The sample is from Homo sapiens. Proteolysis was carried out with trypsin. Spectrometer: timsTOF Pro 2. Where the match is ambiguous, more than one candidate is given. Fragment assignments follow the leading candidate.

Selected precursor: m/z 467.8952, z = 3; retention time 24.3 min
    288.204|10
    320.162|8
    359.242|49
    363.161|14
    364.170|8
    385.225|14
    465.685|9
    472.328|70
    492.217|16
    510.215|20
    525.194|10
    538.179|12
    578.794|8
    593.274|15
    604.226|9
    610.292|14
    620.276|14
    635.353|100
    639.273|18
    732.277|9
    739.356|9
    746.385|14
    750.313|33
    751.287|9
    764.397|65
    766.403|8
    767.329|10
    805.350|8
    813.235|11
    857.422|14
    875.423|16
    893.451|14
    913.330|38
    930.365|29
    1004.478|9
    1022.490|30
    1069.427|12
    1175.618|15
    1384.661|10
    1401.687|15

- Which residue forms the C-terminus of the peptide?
  R, that is, arginine.

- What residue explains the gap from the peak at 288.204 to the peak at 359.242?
  The two peaks differ by 71.038; this matches alanine (A), residue mass 71.037.

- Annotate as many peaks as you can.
  288.204 → y2 +LR
359.242 → y3 +A
472.328 → y4 +L
635.353 → y5 +M(diox)
764.397 → y6 +E
893.451 → y7 +E
1022.490 → y8 +E
767.329 → b6
930.365 → b7 +M(diox)
465.685 → b7^2+
746.385 → y6-H2O
875.423 → y7-H2O
1004.478 → y8-H2O
492.217 → b4-NH3
620.276 → b5-H2O
750.313 → b6-NH3
913.330 → b7-NH3
1401.687 → parent
525.194 → int. HEEE

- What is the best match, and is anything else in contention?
  #1 KNHEEEM(diox)LALR	0.90